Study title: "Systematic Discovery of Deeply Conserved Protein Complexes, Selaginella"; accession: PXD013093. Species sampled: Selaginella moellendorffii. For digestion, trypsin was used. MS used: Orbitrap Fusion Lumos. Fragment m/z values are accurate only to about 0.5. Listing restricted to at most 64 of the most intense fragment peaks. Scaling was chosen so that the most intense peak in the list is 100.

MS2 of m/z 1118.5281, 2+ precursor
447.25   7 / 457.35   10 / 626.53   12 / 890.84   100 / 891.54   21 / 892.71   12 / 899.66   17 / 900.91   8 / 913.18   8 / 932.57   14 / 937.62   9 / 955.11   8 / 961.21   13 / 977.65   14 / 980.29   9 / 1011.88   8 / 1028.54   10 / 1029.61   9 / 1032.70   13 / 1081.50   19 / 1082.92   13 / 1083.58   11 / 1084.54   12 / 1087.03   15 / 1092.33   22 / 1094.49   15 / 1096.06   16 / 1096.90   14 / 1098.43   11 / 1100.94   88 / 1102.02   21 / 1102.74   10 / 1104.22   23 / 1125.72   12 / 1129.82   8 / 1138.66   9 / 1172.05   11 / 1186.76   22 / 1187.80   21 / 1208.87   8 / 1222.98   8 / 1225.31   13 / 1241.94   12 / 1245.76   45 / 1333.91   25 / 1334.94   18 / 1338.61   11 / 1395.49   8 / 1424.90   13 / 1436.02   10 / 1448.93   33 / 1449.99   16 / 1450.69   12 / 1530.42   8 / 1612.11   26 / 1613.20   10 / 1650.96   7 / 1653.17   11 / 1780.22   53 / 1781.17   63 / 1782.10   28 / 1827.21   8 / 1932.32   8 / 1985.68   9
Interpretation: LTLEPAYDFGTESWSFSASK (prob. 99%)
Modifications: none; Error: +2.0 ppm; Bonds covered: 11 of 19; Residues whose order the peaks leave open: L1-T2, P5-Y7, S15-K20
Ions assigned: 626.53: y6, 899.66: y8, 1129.82: y10, 1186.76: y11, 1333.91: y12, 1448.93: y13, 1780.22: y16, 890.84: y16(2+), 955.11: y17(2+), 1011.88: y18(2+), 1208.87: b11, 1424.90: b13, 1032.70: b9-H2O, 1334.94: y12+i, 1449.99: y13+i, 1781.17: y16+i